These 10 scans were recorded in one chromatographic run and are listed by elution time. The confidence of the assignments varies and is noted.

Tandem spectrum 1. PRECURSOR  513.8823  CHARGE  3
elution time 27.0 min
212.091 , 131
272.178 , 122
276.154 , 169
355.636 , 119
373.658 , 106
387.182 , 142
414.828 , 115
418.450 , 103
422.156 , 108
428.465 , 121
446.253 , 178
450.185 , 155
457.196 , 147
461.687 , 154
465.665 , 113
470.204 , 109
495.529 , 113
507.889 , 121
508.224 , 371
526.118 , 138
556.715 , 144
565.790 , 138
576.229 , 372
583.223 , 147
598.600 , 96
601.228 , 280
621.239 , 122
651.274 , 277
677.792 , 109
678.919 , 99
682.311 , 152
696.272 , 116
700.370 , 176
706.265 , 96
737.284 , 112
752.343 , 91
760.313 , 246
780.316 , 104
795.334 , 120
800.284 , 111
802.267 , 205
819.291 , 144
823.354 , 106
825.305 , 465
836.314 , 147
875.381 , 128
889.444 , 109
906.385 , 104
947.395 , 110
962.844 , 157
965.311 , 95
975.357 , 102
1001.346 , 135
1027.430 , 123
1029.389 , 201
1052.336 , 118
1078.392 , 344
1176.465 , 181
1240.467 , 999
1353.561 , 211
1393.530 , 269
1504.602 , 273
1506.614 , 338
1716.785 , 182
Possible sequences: {"WLHNEDQM(ox)AVEK with an aluminium ion in place of three protons (+23.958 Da) (unlocalised)": 0.90}
Organism: Homo sapiens
Assignments: y10 = 1240.47, b11 = 1393.53, y11 = 1353.56, b6-NH3 = 802.27, y4 = 446.25, y2 = 276.15, b9^2 = 583.22, b6 = 819.29, a2 = 272.18, prec-H2O^3 = 507.89, b7-NH3^2 = 465.67, y7-NH3^2 = 422.16

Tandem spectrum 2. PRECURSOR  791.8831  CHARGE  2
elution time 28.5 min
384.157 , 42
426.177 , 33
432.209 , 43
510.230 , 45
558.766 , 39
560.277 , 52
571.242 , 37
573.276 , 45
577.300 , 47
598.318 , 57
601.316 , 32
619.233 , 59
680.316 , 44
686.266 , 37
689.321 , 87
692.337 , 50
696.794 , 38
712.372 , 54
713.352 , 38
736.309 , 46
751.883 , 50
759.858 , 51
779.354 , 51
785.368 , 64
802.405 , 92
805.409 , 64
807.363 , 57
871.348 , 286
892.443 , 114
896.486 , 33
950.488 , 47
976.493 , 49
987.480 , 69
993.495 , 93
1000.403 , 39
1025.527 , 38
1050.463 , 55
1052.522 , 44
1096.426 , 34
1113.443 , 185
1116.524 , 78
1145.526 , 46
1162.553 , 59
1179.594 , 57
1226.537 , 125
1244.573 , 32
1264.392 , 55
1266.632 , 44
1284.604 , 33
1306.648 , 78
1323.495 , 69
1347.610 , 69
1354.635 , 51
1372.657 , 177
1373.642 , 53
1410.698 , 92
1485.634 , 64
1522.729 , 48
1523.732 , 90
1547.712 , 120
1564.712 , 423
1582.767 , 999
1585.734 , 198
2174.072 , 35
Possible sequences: {"TASGSSVTSLDGTR(cit)SR": 0.35, "TASGSSVTSLDGTRSR(cit)": 0.05}
Too few site-determining ions to place the modification firmly.
Assignments, assuming the first: prec = 1582.77, y8 = 892.44, y9 = 993.50, y14 = 1410.70, y13-NH3 = 1306.65, y7 = 805.41, y11-NH3 = 1162.55, y11 = 1179.59, y5-NH3 = 560.28, y6 = 692.34, y5 = 577.30, y12 = 1266.63

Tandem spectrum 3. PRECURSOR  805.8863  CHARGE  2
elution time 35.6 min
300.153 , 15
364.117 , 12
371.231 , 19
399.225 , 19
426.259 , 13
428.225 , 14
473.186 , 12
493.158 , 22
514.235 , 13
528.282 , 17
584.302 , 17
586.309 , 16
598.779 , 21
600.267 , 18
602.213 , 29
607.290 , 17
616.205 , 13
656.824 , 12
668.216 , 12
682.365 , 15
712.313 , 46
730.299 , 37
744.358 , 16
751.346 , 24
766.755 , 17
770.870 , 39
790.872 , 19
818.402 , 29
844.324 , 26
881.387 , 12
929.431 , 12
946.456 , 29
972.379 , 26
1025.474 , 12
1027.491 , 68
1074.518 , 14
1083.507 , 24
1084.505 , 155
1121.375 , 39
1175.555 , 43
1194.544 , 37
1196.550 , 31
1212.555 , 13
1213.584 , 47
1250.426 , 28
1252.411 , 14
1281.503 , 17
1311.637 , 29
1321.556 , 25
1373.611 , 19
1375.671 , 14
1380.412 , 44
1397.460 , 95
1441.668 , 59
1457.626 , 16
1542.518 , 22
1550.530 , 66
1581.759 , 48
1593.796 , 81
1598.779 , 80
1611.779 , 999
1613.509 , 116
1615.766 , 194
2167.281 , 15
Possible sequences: none found

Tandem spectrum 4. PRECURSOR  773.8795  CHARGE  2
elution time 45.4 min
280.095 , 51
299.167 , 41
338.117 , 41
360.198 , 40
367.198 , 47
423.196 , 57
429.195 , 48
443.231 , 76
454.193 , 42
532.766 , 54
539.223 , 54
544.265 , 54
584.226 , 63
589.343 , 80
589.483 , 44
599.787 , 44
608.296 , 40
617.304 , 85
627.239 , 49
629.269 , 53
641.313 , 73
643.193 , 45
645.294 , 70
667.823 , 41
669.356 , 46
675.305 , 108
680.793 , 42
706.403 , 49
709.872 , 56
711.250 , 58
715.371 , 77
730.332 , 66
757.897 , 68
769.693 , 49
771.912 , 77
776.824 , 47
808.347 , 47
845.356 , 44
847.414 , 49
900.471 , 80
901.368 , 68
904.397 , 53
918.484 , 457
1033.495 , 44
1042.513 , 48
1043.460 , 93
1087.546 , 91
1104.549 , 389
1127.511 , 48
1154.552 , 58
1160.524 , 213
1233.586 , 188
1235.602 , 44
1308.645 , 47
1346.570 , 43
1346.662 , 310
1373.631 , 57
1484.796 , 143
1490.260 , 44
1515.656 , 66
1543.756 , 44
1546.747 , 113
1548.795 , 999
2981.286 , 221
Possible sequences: {"EALEN(deam)ANTNTEVLK": 0.75}
Assignments: y8 = 918.48, y10 = 1104.55, y12 = 1346.66, y11 = 1233.59, prec = 1546.75, y10-NH3 = 1087.55, y11^2 = 617.30, y8-H2O = 900.47, y5 = 589.34, y10-NH3^2 = 544.27, b6 = 629.27, int(ALEN(deam)) = 429.20, y11-H2O^2 = 608.30

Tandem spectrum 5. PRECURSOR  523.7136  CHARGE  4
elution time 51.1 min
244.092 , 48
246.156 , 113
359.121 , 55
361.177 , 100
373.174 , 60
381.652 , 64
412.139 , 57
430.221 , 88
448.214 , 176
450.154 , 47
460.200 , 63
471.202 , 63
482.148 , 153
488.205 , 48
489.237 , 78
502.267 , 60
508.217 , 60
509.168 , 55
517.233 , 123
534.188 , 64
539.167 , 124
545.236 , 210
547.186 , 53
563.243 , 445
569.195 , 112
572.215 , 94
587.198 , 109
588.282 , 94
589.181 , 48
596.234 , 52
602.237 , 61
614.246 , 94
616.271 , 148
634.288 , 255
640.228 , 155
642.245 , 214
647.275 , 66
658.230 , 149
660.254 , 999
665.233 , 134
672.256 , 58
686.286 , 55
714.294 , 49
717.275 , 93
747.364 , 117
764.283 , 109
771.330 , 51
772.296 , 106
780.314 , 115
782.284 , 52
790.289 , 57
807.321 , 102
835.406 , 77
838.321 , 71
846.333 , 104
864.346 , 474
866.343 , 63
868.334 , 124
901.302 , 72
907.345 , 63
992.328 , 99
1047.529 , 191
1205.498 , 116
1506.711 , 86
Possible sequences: {"GDRSEDFGVNEDLADSDAR and an aluminium ion in place of three protons (+23.958 Da), position not fixed by the fragments": 0.90}
Organism: Homo sapiens
Assignments: b6 = 660.25, b8 = 864.35, b6-H2O = 642.25, b5 = 545.24, y4 = 448.21, y6-H2O = 640.23, y6 = 658.23, y8-H2O = 868.33, a5 = 517.23, y2 = 246.16, y5-H2O = 569.20, y5 = 587.20, b8-H2O = 846.33, b7 = 807.32, y3 = 361.18, b16^2 = 866.34, b7-NH3 = 790.29, int(NED) = 359.12, y7 = 771.33, int(NE) = 244.09, int(DRSE) = 488.21

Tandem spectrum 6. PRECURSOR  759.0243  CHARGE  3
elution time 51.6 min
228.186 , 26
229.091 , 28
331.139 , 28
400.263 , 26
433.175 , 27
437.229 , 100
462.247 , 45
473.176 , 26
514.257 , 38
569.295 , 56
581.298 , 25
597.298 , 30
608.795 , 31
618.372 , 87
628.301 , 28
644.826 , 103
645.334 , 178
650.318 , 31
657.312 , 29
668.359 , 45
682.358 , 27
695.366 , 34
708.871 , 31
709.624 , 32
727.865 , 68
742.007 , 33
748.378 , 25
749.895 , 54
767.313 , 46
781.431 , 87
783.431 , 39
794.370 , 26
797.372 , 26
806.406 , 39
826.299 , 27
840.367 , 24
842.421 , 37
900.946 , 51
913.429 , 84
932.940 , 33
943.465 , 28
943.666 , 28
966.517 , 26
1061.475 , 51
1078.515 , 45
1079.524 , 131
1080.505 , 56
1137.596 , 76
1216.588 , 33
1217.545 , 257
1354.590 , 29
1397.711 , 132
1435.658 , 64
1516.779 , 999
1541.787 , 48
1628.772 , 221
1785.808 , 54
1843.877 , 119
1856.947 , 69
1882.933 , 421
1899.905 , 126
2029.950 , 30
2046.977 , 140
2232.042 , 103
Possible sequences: {"GGNFGGR(cit)SSGPYGGGGQYFAKPR": 0.85}
Modifications: citrullination on R7; Monoisotopic mass: 2274.0566 Da; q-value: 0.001; Organism: Homo sapiens; Order taken from the database: G1-N3, G6-R7, P11-Y12, G16-Q17, F19-A20, K21-R23
Assignments: y16 = 1628.77, y20 = 2046.98, y13 = 1397.71, y19 = 1899.91, y6 = 781.43, y5 = 618.37, y18-NH3^2 = 913.43, y11 = 1137.60, y14^2 = 727.87, y11^2 = 569.30, y20-NH3 = 2029.95, b3 = 229.09, b5 = 433.18, b6-NH3 = 473.18, y3 = 400.26, y8 = 966.52

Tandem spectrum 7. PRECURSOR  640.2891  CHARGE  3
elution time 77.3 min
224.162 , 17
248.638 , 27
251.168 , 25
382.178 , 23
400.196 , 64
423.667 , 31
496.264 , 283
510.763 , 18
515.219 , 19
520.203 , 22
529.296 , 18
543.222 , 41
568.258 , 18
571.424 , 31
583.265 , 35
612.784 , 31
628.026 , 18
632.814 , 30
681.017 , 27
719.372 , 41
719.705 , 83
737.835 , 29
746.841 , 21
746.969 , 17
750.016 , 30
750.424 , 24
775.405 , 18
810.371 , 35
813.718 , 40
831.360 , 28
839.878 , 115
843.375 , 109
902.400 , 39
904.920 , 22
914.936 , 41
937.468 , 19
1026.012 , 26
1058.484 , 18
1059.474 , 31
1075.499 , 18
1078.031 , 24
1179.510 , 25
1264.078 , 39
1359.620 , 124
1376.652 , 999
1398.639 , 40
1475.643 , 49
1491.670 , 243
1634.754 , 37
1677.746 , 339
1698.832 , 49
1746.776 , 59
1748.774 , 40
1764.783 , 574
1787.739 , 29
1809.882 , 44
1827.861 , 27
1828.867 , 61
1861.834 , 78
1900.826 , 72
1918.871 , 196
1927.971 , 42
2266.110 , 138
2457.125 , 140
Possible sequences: {"GPSWDPFRDW(ox)YPHSR": 0.70}
Assignments: y10 = 1376.65, y13 = 1764.78, y12 = 1677.75, y4 = 496.26, y11 = 1491.67, prec = 1918.87, y10-NH3 = 1359.62, y6-H2O = 843.38, y14 = 1861.83, y13-H2O = 1746.78, b5 = 543.22, y11-NH3^2 = 737.84, y4^2 = 248.64, y3-NH3 = 382.18, b9 = 1058.48

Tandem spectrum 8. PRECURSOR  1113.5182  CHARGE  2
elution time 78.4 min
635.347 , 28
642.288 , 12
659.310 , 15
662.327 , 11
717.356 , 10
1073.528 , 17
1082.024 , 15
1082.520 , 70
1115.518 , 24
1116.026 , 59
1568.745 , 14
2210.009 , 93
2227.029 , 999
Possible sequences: {"GIGM(ox)GNIGPAGM(diox)GMEGIGFGINK": 0.40}
Assignments: y6 = 635.35, b7 = 659.31, b7-NH3 = 642.29

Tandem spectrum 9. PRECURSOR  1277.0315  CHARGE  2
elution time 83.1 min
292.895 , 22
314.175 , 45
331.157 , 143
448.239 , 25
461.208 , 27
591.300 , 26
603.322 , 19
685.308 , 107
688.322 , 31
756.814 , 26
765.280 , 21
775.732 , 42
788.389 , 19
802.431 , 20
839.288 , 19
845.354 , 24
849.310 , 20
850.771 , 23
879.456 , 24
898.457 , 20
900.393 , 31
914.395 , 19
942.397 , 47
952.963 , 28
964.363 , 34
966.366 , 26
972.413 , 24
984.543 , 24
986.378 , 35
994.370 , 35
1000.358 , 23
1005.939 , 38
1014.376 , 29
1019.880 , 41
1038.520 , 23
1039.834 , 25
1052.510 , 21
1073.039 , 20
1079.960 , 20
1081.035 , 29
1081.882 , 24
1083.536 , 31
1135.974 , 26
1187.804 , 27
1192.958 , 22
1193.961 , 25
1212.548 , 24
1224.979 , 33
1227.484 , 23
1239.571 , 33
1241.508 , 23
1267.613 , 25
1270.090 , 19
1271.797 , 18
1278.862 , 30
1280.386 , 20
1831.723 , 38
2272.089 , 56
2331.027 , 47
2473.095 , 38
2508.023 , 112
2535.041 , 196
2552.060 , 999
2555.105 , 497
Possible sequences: {"DNLTLWTADNAGEEGGEAPQEPQS and an aluminium ion in place of three protons (+23.958 Da), position not fixed by the fragments": 0.40}
Assignments: y3 = 331.16, y6 = 685.31, y9 = 966.37

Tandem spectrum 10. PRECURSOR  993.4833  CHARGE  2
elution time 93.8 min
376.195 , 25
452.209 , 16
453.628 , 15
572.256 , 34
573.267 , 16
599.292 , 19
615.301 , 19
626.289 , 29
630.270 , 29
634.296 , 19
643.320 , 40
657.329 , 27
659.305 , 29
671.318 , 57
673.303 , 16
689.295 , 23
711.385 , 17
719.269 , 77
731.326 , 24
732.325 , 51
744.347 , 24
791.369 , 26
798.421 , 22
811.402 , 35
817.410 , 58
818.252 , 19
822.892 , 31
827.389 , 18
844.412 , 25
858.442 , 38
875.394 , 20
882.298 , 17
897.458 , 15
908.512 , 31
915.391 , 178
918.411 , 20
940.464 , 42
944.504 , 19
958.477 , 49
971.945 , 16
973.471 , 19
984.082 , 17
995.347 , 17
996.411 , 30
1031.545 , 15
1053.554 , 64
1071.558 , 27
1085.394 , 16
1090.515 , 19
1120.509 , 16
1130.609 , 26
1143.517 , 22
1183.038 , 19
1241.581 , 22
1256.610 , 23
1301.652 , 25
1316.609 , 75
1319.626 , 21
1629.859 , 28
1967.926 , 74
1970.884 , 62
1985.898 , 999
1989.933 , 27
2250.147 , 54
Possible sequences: {"LATQSNEITIPVTFES(ph)R": 0.50, "LATQSNEITIPVT(ph)FESR": 0.25}
Too few site-determining ions to place the modification firmly.
Assignments, assuming the first: y7 = 915.39, y5 = 719.27, b10-H2O = 1053.55, y7-H3PO4 = 817.41, b9 = 958.48, b9-H2O = 940.46, b10 = 1071.56, b7 = 744.35, b6 = 615.30, y9-H3PO4 = 1031.55

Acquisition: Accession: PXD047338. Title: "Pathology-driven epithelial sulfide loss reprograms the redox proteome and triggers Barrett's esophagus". Sample species: Homo sapiens. The study examines protein persulfidation and total proteome changes in esophageal epithelium across healthy squamous, reflux-exposed (GERD) and metaplastic (Barrett's esophagus) tissue from patients. Experimental models altering hydrogen sulfide levels are also used. Proteolysis: trypsin. MS used: timsTOF Pro 2.